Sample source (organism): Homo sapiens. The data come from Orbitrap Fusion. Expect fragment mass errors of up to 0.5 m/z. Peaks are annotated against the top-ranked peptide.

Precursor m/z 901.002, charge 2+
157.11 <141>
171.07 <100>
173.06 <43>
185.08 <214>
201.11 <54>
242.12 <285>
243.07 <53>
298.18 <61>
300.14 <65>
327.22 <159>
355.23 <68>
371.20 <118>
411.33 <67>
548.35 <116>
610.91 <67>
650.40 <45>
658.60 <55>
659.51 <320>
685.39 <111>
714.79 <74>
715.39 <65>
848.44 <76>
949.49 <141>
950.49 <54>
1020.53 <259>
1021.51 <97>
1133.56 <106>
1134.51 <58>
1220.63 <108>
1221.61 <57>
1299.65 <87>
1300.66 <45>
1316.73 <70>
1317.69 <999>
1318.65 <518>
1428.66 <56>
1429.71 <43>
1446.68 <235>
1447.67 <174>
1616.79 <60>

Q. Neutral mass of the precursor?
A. Take the m/z, subtract 1.00728, multiply what remains by 2, and you get 1799.989 Da.

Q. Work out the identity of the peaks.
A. 1317.69 is y11+, 1318.65 is y11+ isotope, 659.51 is y11++, 242.12 is b3+, 1020.53 is y8+, 1446.68 is y12+, 185.08 is y1+ or b2+, 1447.67 is y12+ isotope, 327.22 is a4+, 157.11 is a2+, 949.49 is y7+, 548.35 is y4+, 685.39 is y5+, 1220.63 is y10+, 1133.56 is y9+, 1021.51 is y8+ isotope, 1299.65 is y11-H2O+, 848.44 is y6+, 714.79 is y12-H2O++, 355.23 is b4+, 610.91 is y10++, 411.33 is y3+, 298.18 is y2+, 1134.51 is y9+ isotope, 1221.61 is y10+ isotope, 1428.66 is y12-H2O+, 950.49 is y7+ isotope, 650.40 is b7-H2O+

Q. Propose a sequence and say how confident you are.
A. AIGIEPSLATYHHIIR[Label:13C(6)15N(4)] (confidence 99%)

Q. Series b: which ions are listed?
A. b3 and b4.